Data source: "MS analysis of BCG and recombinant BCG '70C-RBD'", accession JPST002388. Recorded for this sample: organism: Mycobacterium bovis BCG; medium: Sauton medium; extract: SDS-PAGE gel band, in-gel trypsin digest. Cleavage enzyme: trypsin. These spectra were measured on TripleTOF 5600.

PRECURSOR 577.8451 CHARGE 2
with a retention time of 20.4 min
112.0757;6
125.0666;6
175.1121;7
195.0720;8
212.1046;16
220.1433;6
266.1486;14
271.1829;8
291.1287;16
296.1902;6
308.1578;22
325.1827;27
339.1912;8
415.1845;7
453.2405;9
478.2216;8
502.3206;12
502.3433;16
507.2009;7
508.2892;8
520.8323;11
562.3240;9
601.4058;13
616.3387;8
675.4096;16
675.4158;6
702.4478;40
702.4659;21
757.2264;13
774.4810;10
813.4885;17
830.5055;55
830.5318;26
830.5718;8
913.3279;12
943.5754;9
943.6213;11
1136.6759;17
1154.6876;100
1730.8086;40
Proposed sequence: NPIQTVTLLR - 0.99
Modifications: none
Formula: C51H91N15O15
Theoretical neutral mass: 1153.6819 Da
Intensity explained: 51%
Cleavages seen: 6 of 9
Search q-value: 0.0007
What each peak is: 212.1046 -> b2, 308.1578 -> b3-NH3, 325.1827 -> b3, 453.2405 -> b4, 502.3433 -> y4, 520.8323 -> y9 2+, 601.4058 -> y5, 702.4478 -> y6, 813.4885 -> y7-NH3, 830.5055 -> y7, 943.5754 -> y8, 1154.6876 -> prec